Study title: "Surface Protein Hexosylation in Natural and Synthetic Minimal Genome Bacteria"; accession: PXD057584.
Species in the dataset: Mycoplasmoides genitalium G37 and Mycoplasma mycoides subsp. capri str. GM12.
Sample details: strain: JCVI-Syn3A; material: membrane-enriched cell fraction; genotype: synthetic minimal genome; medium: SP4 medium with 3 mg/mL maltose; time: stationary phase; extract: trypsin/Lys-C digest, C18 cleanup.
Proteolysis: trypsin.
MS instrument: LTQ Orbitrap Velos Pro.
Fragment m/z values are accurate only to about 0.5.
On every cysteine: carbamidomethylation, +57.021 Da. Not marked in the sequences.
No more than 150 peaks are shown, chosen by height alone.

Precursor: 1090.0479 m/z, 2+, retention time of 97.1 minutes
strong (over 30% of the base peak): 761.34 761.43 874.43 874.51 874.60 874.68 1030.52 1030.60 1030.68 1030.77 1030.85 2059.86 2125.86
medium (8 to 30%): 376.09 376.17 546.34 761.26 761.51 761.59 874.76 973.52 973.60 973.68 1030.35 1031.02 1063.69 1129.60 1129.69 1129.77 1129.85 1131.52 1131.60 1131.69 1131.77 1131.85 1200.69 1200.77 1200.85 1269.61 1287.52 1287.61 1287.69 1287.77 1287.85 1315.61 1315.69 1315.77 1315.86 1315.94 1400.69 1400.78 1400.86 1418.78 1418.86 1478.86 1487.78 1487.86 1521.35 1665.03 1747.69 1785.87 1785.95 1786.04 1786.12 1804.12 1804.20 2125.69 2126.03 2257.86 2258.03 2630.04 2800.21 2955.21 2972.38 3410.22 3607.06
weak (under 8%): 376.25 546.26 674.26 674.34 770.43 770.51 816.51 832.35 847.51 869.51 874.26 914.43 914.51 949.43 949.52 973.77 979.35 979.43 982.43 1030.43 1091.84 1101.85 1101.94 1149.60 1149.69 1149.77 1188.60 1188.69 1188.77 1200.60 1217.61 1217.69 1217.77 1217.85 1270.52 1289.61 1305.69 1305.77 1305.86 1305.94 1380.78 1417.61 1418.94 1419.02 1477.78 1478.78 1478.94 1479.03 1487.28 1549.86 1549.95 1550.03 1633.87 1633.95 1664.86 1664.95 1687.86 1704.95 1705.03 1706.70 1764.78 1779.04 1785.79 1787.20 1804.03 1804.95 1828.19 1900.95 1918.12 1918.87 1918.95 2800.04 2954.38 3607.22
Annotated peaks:
  1030.68 y10
  874.60 y8
  761.43 y7
  1129.69 y11
  1315.69 y13
  1200.77 y12
  1131.60 b11-H2O
  1287.69 b13-H2O
  973.60 y9
  1785.95 b18-H2O
  376.17 y3
  1804.20 b18
  1478.86 y14
  1400.78 b14-H2O
  1418.78 b14
  1665.03 y16
  1487.78 b15-H2O
  546.34 y5
  1188.60 b12-H2O
  1549.95 y15
  674.26 y6
  1305.77 b13
  1149.77 b11
  1477.78 a15
  1900.95 b19-NH3
  979.43 b9
  1705.03 b17
  1918.12 b19
  1633.87 b16
  1687.86 b17-NH3
  1779.04 y17
  847.51 b8-NH3
Proposed peptide: TVSLNDAYDAVGVISQAVNN[+0.9840]K - 0.55 / TVSLNDAYDAVGVISQAVN[+0.9840]NK - 0.45
Source protein: Cell division protein FtsZ (ftsZ, A0AAE2EJT1); Location: 265-285; Precursor neutral mass: 2178.081 Da